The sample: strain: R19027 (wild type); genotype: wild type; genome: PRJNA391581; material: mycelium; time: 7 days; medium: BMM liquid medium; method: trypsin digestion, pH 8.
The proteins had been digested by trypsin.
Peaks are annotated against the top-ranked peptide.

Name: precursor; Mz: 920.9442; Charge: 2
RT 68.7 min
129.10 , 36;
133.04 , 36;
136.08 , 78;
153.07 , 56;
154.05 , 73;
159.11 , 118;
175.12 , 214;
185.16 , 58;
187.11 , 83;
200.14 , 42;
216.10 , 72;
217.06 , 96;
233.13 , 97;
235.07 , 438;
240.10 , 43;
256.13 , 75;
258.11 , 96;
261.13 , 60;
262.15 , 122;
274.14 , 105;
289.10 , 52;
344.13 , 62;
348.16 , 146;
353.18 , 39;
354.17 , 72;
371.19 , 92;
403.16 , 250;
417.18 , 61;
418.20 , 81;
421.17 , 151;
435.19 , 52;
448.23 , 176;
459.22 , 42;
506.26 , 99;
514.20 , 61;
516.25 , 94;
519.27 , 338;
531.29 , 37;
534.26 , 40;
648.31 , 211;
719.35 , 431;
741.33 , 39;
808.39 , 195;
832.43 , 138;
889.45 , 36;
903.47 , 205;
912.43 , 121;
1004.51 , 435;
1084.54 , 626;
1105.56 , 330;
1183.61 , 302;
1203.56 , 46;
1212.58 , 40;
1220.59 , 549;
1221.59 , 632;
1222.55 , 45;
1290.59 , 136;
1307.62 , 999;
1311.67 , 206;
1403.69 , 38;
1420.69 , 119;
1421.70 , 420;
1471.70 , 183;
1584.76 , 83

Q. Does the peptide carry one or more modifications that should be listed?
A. Yes. Mods: oxidation on M4 and deamidation on N7.

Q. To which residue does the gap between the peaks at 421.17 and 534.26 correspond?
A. The gap equals 113.09 and corresponds to leucine or isoleucine (L/I), which has a residue mass of 113.08.

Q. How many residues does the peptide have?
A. 17 residues.

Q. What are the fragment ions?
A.
175.12,y1 +R
262.15,y2 +S
448.23,y3 +W
519.27,y4 +A
648.31,y5 +E
719.35,y6 +A
832.43,y7 +I
903.47,y8 +A
1004.51,y9 +T
1105.56,y10 +T
1220.59,y11 +N[Deamidated]
1307.62,y12 +S
187.11,b2 +SV
274.14,b3 +S
421.17,b4 +M[Oxidation]
534.26,b5 +L
1203.56,y11-NH3
1290.59,y12-NH3
1403.69,y13-NH3
256.13,b3-H2O
403.16,b4-H2O
516.25,b5-H2O
159.11,a2
506.26,a5
912.43,parent-NH3(2+)
217.06,internal SM[Oxidation]-H2O
233.13,internal M[Oxidation]L-CO
235.07,internal SM[Oxidation]
261.13,internal M[Oxidation]L
348.16,internal SM[Oxidation]L
435.19,internal SM[Oxidation]LS
1221.59,y11+i

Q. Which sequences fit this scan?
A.
1) SVSM[Oxidation]LSN[Deamidated]TTAIAEAWSR | 99%

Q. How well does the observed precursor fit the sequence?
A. Error +3.6 ppm vs. calculated m/z 920.9409.